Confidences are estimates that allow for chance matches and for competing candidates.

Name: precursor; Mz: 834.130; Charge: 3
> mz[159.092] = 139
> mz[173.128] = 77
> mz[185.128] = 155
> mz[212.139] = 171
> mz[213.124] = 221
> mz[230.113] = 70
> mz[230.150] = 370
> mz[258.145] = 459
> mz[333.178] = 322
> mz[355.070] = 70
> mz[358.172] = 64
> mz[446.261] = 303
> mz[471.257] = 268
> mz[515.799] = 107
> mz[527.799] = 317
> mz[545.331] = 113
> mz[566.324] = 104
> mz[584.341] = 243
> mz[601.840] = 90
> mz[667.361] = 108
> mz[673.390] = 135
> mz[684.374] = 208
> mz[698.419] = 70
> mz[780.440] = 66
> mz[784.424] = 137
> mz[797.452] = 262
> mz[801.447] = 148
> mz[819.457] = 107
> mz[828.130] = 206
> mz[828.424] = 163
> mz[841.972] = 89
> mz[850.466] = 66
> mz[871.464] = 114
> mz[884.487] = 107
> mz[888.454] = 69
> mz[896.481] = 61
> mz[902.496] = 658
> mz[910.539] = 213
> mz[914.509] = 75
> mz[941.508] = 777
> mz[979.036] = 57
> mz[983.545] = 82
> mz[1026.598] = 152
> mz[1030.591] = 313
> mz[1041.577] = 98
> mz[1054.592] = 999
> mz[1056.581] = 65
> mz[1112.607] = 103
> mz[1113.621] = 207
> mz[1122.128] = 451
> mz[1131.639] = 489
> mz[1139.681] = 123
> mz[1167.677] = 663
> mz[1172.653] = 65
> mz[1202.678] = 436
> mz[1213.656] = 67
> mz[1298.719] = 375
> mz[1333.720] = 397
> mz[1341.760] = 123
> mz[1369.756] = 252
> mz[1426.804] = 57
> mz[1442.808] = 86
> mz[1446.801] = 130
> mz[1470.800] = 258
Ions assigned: y3+ 333.178; y4+ 446.261; y5+ 545.331; y6+ 673.390; y7+ 801.447; y8+ 902.496; y9+ 1030.591; y9++ 515.799; y10+ 1131.639; y10++ 566.324; y11+ 1202.678; y11++ 601.840; y12+ 1333.720; y12++ 667.361; y13+ 1446.801; y14++ 780.440; y20++ 1122.128; y21++ 1172.653; b2+ 258.145; b7+ 828.424; b8+ 941.508; b8++ 471.257; b9+ 1054.592; b9++ 527.799; b10+ 1167.677; b10++ 584.341; b11+ 1298.719; b12+ 1369.756; b13+ 1470.800; b16++ 914.509; y7-NH3+ 784.424; y8-H2O+ 884.487; y10-H2O+ 1113.621; a2+ 230.150; a9+ 1026.598; a10+ 1139.681; a12+ 1341.760; a13+ 1442.808; p-H2O+++ 828.130; TQ internal 230.113; TQQ internal 358.172
Suggested sequence: (+57.02)-VTPSRTEIIIMATKTQQVLGEK
How sure: low
Observed mass: 2499.368 Da

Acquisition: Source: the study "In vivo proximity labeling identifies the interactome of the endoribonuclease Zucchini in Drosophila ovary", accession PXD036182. Organism: Drosophila melanogaster. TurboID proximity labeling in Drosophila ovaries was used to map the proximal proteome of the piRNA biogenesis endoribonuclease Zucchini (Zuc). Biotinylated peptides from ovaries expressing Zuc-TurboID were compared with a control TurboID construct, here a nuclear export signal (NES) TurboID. The sample: material: ovary; extract: streptavidin-enriched biotinylated peptides. Protease used: trypsin. Instrument and fragmentation method: Orbitrap Eclipse, HCD.